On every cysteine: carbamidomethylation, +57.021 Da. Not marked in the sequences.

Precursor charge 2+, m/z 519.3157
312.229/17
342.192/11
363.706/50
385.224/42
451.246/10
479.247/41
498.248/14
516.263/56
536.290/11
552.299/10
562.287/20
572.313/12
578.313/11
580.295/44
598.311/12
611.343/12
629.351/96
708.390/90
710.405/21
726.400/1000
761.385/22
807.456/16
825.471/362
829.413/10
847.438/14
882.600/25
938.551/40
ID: VLVPLMHTK - moderate, 80%; VLVPIMHTK - very weak, 20%
I/L variants: identical fragment masses.
Precursor neutral mass: 1036.617 Da
Peak assignments, assuming the first:
y6: 726.400
y7: 825.471
y5: 629.351
y6-H2O: 708.390
y4: 516.263
y6 2+: 363.706
internal PLMHT: 580.295
y3: 385.224
internal PLMH: 479.247
y8: 938.551
b3: 312.229
y7-H2O: 807.456
y4-H2O: 498.248
y5-H2O: 611.343

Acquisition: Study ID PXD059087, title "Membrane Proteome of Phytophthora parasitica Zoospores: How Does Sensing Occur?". The biological source of the sample is Phytophthora nicotianae. Experimental condition: material: zoospore flagella membrane fraction; time: zoospore stage; medium: V8 liquid medium, then 2% water agar for 7 days, zoospores released in water; extract: membrane-enriched (Mem-PER), SDS-PAGE gel band in-gel tryptic digest. The peptides result from digestion with trypsin. These spectra were measured on timsTOF Pro.